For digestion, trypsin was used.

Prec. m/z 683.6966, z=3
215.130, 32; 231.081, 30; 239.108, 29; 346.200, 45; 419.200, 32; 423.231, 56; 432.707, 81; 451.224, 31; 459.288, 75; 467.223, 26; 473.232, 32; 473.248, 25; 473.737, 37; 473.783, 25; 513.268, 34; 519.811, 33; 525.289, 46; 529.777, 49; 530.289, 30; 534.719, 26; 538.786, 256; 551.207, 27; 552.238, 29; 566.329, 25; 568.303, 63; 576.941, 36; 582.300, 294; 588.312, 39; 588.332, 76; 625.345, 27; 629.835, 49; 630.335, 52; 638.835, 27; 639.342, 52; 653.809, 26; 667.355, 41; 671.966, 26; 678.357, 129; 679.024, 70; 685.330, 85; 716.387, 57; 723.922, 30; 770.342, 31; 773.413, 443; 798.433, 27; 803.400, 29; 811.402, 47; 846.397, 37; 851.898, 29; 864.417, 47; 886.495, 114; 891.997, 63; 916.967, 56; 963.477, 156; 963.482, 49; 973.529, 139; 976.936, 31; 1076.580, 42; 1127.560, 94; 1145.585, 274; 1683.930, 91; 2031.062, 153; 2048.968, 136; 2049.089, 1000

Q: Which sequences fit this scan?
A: EHVAKPSDVLSIGQEIQAK
Assignment confidence: almost certain, 99%
Other possibilities: none in contention

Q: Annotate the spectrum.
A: a2+ 239.108, y3+ 346.200, b4-H2O+ 419.200, b8++ 432.707, y4+ 459.288, b9-H2O++ 473.248, b9-NH3++ 473.737, b10-H2O++ 529.777, b10++ 538.786, b11++ 582.300, y5+ 588.332, b12-H2O++ 629.835, b12-NH3++ 630.335, b12++ 638.835, b13++ 667.355, y6+ 716.387, y7+ 773.413, y15-NH3++ 798.433, b8-H2O+ 846.397, b8+ 864.417, y8+ 886.495, y17++ 891.997, b9+ 963.482, y9+ 973.529, b10+ 1076.580, b11-H2O+ 1145.585, y16+ 1683.930, parent+ 2049.089

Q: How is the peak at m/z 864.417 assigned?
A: The ion observed at m/z 864.417 is b8+. It represents the first 8 residues (EHVAKPSD), charge 1+.